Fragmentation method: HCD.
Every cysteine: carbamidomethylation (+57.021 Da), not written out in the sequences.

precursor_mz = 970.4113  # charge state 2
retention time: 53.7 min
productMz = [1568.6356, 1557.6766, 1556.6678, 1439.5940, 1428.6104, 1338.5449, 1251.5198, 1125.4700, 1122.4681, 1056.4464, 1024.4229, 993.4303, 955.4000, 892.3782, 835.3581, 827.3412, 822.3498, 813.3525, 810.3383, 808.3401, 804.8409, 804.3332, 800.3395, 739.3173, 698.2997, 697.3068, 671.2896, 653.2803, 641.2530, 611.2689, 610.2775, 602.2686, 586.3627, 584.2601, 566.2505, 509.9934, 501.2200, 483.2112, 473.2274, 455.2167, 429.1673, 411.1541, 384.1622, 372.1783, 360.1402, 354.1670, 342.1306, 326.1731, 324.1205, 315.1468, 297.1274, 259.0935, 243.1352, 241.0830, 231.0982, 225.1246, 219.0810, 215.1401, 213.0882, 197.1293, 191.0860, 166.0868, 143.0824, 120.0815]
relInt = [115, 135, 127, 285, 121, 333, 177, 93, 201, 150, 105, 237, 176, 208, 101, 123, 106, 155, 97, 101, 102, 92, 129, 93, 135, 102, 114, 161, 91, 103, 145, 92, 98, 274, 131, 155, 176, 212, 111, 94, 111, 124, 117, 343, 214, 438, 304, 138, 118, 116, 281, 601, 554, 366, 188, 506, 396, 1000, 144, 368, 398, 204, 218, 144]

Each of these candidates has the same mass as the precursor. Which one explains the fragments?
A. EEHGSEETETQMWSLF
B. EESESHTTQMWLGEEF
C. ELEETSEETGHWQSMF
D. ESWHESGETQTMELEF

Candidate C: ELEETSEETGHWQSMF. Matched fragment ions of the b and y series: 2 for A, 2 for B, 19 for C and 1 for D.

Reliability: 99%
Peak identities:
120.0815  Imm-F
166.0868  y1
191.0860  SM-CO internal
213.0882  ET-H2O internal
215.1401  a2
219.0810  SM internal
225.1246  b2-H2O
231.0982  ET internal
241.0830  EE-H2O internal
243.1352  b2
259.0935  EE internal
297.1274  y2
315.1468  WQ internal
342.1306  EET-H2O internal
354.1670  b3-H2O
360.1402  EET internal
372.1783  b3
384.1622  y3
473.2274  a4
483.2112  b4-H2O
501.2200  b4
584.2601  b5-H2O
602.2686  b5
671.2896  b6-H2O
698.2997  y5
800.3395  b7-H2O
822.3498  b14²⁺
835.3581  y6
892.3782  y7
993.4303  y8
1122.4681  y9
1251.5198  y10
1338.5449  y11
1428.6104  b12
1439.5940  y12
1556.6678  b13
1557.6766  b13 13C
1568.6356  y13